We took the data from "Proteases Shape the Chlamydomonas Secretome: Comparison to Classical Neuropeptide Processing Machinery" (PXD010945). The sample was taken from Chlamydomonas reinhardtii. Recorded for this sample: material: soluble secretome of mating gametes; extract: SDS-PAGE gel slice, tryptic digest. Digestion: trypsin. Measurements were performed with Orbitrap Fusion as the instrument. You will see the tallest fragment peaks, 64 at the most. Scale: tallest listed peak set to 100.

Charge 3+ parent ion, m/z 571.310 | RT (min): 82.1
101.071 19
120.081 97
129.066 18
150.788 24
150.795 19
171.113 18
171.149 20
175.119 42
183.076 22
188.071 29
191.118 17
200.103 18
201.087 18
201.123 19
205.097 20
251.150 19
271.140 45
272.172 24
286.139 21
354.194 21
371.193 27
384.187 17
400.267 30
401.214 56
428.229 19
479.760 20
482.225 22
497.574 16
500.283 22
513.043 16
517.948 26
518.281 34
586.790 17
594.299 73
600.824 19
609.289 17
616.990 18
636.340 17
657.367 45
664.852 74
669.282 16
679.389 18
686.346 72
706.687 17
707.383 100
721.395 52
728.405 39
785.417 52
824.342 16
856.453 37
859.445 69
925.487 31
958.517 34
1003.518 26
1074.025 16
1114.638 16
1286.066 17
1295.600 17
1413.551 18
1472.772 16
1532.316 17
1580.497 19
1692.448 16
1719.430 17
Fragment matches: 175.12 [y1+], 272.17 [y2+], 400.27 [y3+], 657.37 [y6+], 728.41 [y7+], 859.45 [y8+], 958.52 [y9+], 479.76 [y9++], 600.82 [y11++], 636.34 [y12++], 664.85 [y13++], 721.40 [y14++], 785.42 [y15++], 271.14 [b3+], 371.19 [internal LGAE], 101.07 [imm(Q)]
Candidate: AAQLGAEIVMAAADKPR
Confidence in the match: 99%
PTMs: none; Calculated monoisotopic mass: 1710.9087 Da; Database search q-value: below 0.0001; Organism: Chlamydomonas reinhardtii; Stretches of unproven order: E7-I8, A12-D14